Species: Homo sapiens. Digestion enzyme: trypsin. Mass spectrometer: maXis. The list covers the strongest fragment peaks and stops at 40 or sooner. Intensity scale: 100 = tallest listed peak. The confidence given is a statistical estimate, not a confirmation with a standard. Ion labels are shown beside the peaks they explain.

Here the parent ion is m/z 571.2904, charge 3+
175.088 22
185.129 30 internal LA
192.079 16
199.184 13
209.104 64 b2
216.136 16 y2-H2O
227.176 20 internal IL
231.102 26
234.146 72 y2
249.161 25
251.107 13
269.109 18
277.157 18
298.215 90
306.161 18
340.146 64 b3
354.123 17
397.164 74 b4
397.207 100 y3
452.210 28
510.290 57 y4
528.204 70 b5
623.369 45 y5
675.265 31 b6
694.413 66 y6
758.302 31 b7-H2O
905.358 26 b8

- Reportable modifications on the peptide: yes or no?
  No, nothing to report.

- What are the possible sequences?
  AHMGMFTELAILYSK (high, 99%)

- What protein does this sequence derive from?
  Clathrin heavy chain 2 (CLTCL1, P53675), residues 1312 to 1326; number of other genes with the same peptide: 1.